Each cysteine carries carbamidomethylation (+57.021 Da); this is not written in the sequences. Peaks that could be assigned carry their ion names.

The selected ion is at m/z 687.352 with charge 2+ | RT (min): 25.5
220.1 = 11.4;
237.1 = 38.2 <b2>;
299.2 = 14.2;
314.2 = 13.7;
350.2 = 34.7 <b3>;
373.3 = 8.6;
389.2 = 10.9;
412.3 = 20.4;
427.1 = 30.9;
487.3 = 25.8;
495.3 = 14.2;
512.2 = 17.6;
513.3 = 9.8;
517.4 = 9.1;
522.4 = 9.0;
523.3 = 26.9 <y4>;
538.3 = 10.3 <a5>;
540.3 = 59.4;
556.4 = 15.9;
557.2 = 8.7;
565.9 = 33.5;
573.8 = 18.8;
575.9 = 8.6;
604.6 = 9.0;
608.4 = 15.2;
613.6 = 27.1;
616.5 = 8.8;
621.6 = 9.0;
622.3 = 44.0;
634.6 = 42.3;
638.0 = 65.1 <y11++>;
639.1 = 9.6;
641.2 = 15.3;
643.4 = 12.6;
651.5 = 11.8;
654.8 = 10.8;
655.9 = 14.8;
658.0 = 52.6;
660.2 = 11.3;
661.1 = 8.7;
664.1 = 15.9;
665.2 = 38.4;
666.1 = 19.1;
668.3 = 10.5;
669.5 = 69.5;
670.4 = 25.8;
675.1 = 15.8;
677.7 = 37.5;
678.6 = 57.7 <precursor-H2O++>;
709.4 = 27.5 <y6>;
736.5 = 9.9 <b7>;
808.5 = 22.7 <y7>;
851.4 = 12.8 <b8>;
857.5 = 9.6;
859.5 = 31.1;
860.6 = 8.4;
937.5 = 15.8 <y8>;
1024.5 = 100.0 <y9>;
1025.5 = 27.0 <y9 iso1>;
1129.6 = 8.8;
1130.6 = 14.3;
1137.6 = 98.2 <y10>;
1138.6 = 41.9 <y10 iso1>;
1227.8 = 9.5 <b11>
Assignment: VHISEVADNYVK (0.90)
Chemical formula: C61H96N16O20
Monoisotopic mass: 1372.6987 Da
Matched intensity: 39%
Bond coverage: 9 of 11
From protein: Uncharacterized protein YabR (yabR, P37560)
Location: 33-44
Organism: Bacillus subtilis
Termini: one end was not made by the enzyme
Stretches of unproven order: N9-V11

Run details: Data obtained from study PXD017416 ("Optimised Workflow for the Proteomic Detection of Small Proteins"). The sample was obtained from Bacillus subtilis subsp. subtilis str. 168. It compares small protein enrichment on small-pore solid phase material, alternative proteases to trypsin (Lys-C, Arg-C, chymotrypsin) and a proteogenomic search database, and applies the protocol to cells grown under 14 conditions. Experimental condition: strain: 168 trp+; material: cells (intracellular proteins); extract: Lys-C digest; method: LTQ Orbitrap Elite, CID. Enzyme: trypsin. Peptides were fragmented with CID. Fragment m/z values are accurate only to about 0.5.